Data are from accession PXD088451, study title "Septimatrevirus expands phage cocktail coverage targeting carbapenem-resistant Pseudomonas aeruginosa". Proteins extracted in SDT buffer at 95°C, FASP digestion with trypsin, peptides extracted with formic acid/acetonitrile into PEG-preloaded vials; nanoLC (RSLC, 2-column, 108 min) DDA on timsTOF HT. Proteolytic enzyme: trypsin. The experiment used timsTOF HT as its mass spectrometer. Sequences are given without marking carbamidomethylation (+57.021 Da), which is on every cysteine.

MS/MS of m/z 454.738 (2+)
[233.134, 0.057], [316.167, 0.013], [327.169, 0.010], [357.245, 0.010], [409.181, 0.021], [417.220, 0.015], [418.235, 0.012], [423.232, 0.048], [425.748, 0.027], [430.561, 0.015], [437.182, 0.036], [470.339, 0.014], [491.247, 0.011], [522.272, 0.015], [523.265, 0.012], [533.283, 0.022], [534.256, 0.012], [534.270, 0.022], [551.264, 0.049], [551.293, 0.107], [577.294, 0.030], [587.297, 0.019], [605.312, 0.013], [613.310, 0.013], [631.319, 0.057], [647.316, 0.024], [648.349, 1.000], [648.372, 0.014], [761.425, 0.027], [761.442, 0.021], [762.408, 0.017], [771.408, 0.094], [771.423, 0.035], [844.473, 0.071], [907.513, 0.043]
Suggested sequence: M[+15.9949]LPQTFR (confidence 0.99)
Formula: C40H65N11O11S
Theoretical neutral mass: 907.4586 Da
Matched intensity: 68%
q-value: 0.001
Precursor neutral mass: 907.461 Da
Marked peaks: a2 (233.13), y5-NH3^2+ (316.17), y3 (423.23), y4-H2O (533.28), y4-NH3 (534.27), y4 (551.29), b5 (587.30), y5-NH3 (631.32), y5 (648.35), y6 (761.43)